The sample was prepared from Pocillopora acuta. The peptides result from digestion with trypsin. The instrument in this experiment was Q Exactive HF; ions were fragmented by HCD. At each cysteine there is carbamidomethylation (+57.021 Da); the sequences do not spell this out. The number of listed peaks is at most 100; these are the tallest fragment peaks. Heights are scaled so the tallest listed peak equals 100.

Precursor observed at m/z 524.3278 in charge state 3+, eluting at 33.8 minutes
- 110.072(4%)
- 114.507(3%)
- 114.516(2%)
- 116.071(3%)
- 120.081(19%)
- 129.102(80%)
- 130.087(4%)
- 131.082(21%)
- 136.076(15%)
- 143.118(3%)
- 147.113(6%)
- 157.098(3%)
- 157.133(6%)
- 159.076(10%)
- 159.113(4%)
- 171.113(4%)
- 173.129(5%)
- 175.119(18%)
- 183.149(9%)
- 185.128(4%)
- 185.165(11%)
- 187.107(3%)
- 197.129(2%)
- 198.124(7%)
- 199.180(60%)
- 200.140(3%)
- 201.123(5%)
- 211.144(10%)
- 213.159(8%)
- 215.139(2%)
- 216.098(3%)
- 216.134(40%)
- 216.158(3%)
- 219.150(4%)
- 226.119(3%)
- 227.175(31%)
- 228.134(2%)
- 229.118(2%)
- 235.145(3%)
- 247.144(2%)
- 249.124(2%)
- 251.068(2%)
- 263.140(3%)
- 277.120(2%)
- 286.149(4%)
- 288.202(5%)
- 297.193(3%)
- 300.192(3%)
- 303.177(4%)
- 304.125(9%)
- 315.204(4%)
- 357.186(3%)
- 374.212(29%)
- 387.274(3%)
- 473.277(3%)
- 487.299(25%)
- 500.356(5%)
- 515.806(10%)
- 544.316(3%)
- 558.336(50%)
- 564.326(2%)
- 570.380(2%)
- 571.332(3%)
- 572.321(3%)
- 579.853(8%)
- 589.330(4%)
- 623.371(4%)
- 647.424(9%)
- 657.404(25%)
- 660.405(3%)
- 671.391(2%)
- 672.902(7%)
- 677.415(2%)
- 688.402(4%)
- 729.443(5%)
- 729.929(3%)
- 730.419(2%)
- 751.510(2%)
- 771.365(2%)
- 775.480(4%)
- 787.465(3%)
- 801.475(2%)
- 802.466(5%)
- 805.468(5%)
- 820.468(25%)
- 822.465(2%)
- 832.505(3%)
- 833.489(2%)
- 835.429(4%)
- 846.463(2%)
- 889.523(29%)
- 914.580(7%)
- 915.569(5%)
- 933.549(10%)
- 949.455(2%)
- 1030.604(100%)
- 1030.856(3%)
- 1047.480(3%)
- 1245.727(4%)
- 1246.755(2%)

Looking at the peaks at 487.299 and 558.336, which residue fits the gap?
The separation is 71.037, consistent with alanine (A) at residue mass 71.037.

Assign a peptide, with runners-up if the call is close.
ILVSKPLYVALAQR - very high

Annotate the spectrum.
{"imm(Y)": 136.076, "int. VA-CO": 143.118, "int. AL-CO": 157.133, "int. VS-CO": 159.113, "int. VA": 171.113, "y(1)": 175.119, "int. PL-CO": 183.149, "int. AL": 185.128, "int. LV-CO": 185.165, "int. VS": 187.107, "int. SK-H2O": 198.124, "a(2)": 199.180, "int. PL": 211.144, "int. LV": 213.159, "int. SK": 216.134, "b(2)": 227.175, "int. YV-CO": 235.145, "int. YV": 263.140, "y(2)-NH3": 286.149, "int. VSK-H2O": 297.193, "int. LVS": 300.192, "y(2)": 303.177, "int. VSK": 315.204, "y(3)-NH3": 357.186, "y(3)": 374.212, "int. PLYV": 473.277, "y(4)": 487.299, "y(9)^2+": 515.806, "int. PLYVA": 544.316, "y(5)": 558.336, "y(10)^2+": 579.853, "y(11)^2+": 623.371, "y(6)": 657.404, "y(12)^2+": 672.902, "y(13)^2+": 729.443, "b(7)": 751.510, "y(7)": 820.468, "b(8)": 914.580, "y(8)": 933.549, "y(9)": 1030.604, "y(11)": 1245.727}

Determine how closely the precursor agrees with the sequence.
The error is +0.6 ppm relative to the theoretical m/z of 524.3275.